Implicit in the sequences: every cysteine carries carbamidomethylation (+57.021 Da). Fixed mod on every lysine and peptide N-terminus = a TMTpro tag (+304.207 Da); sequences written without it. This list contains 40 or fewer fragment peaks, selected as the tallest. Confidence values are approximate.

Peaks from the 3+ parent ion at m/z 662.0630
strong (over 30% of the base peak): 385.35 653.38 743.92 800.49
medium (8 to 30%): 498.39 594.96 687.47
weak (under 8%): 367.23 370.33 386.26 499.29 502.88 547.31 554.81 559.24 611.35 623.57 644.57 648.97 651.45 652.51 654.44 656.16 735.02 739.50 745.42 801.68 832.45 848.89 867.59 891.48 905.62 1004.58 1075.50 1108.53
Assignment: EENTIILQQLLPLR
Conf.: 99%
Theoretical neutral mass: 1983.1689 Da; Matched intensity: 73%; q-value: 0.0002; Protein: Neurolysin, mitochondrial (NLN, Q9BYT8); Protein positions: 274-287; Taxon: Homo sapiens; Measured neutral mass: 1983.167 Da; Residues the ladder does not order: E1-I5, P12-L13
Peak annotations: 385.35 = y3 | 386.26 = y3 13C | 498.39 = y4 | 499.29 = y4 13C | 502.88 = b6++ | 559.24 = b7++ | 594.96 = y10-H2O++ | 611.35 = y5 | 687.47 = b9++ | 743.92 = b10++ | 800.49 = b11++ | 867.59 = y7 | 891.48 = b5 | 905.62 = b13++ | 1004.58 = b6

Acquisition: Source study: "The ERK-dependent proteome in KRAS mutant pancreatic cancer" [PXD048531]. The specimen is from Homo sapiens. Proteins were cut into peptides with trypsin. Tandem mass spectra were obtained on Orbitrap Fusion Lumos by means of CID fragmentation. Expect fragment mass errors of up to 0.5 m/z.